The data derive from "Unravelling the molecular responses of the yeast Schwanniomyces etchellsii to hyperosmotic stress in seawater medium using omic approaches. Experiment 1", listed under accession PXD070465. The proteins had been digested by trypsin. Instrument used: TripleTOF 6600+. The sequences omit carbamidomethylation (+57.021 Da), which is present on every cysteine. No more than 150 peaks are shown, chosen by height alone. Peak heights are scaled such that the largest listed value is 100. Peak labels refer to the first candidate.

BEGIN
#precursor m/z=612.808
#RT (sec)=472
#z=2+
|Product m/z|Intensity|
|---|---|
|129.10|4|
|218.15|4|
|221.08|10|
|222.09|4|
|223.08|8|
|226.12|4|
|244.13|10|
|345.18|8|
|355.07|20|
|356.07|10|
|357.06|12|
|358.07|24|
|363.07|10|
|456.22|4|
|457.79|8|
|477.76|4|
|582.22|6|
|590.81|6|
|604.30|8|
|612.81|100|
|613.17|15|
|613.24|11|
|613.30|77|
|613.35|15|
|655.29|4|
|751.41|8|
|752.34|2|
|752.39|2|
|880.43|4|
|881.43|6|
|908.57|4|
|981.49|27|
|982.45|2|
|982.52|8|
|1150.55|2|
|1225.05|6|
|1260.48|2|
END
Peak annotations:
y9+: 981.49
b2+: 244.13
prec-NH3++: 604.30
b3+: 345.18
y7+: 751.41
y1-H2O+: 129.10
y2+: 218.15
b2-H2O+: 226.12
y8+: 880.43
ID: DKTESTPTFAK
Posterior probability: 90%
Runners-up: none close
Molecular formula: C53H85N13O20 | Intensity explained: 17% | Backbone bonds with an ion: 4 of 10 | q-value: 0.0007 | Neutral mass: 1223.601 Da | Order not fixed by the main ion series: D1-K2, S5-F9, A10-K11